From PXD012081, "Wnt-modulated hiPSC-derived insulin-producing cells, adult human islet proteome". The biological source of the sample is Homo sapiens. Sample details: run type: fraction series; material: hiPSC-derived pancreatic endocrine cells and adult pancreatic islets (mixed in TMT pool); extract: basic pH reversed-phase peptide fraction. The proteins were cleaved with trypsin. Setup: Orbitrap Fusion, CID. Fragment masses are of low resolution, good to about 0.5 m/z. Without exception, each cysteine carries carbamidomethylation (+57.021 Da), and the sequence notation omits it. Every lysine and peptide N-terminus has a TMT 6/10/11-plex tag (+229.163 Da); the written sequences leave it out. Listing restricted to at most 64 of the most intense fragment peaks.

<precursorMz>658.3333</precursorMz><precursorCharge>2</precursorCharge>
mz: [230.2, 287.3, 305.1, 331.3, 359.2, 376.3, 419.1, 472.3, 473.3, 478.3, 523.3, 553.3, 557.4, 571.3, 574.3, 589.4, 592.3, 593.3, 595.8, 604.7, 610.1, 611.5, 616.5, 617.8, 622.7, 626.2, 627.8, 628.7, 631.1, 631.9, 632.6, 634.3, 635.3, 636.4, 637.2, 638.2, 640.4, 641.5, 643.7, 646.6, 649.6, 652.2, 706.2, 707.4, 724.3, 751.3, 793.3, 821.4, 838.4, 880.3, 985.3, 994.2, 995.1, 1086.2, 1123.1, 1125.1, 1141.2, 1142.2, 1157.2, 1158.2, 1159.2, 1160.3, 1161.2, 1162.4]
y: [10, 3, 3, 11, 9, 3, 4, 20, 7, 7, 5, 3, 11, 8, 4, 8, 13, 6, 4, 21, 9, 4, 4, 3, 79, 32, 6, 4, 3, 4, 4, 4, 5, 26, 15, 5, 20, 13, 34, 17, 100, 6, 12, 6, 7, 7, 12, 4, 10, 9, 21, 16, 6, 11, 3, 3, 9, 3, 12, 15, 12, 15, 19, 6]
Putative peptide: TFNNSSNFR
Conf.: secure
Mods: only the fixed ones; Intensity explained: 36%; Bonds covered: 8 of 8; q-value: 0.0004; Protein's organism: Homo sapiens; Order taken from the database: none
Peak assignments: [(523.3, "y4"), (610.1, "y5"), (724.3, "y6"), (838.4, "y7"), (985.3, "y8"), (331.3, "b1"), (478.3, "b2"), (592.3, "b3"), (706.2, "b4"), (793.3, "b5"), (880.3, "b6"), (994.2, "b7"), (1141.2, "b8"), (305.1, "y2-17"), (419.1, "y3-17"), (821.4, "y7-17"), (574.3, "b3-18"), (649.6, "parent-18^2"), (593.3, "b3+i"), (707.4, "b4+i"), (995.1, "b7+i"), (1142.2, "b8+i")]